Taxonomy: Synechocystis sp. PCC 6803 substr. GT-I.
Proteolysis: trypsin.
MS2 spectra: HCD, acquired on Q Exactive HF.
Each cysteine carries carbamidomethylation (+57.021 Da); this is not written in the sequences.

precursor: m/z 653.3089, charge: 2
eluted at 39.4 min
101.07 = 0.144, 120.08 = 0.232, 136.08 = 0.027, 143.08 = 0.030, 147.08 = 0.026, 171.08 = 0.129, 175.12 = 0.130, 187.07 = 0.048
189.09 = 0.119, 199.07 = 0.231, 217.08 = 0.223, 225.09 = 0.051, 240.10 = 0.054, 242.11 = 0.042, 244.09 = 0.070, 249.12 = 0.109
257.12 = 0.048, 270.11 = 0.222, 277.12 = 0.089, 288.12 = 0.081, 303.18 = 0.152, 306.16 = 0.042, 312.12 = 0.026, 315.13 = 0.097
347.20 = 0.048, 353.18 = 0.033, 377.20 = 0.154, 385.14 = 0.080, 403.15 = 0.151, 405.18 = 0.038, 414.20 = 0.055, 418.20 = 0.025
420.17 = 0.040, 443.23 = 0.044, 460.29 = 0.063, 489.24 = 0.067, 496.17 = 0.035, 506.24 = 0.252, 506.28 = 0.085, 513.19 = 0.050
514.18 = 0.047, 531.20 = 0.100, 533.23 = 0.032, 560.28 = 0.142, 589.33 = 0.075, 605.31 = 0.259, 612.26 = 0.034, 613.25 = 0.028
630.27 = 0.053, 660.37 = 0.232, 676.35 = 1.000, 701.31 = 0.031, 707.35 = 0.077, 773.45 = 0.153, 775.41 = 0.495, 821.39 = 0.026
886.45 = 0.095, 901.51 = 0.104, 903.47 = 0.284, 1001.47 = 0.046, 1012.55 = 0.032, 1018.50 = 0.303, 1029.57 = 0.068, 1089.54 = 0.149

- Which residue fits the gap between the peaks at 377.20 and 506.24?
  Observed difference: 129.04. Matching residue: glutamate (E). Residue mass: 129.04.

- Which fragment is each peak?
  175.12 is y1+, 306.16 is y2+, 377.20 is y3+, 506.24 is y4+, 605.31 is y5+, 676.35 is y6+, 775.41 is y7+, 903.47 is y8+, 1018.50 is y9+, 1089.54 is y10+, 217.08 is b2+, 288.12 is b3+, 403.15 is b4+, 531.20 is b5+, 630.27 is b6+, 701.31 is b7+, 886.45 is y8-NH3+, 443.23 is y8-H2O++, 1001.47 is y9-NH3+, 199.07 is b2-H2O+, 270.11 is b3-H2O+, 385.14 is b4-H2O+, 513.19 is b5-H2O+, 514.18 is b5-NH3+, 612.26 is b6-H2O+, 613.25 is b6-NH3+, 189.09 is a2+, 187.07 is int. AD, 244.09 is int. DQ, 315.13 is int. ADQ, 414.20 is int. ADQV, 101.07 is Q immonium

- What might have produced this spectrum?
  N(deam)TADQVAVEAMR
Probability: 0.99

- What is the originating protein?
  D-fructose 1,6-bisphosphatase class 2/sedoheptulose 1,7-bisphosphatase (slr2094, P73922), residues 30 to 41.

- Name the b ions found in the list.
  b2, b3, b4, b5, b6 and b7.

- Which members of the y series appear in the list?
  y1, y2, y3, y4, y5, y6, y7, y8, y9 and y10.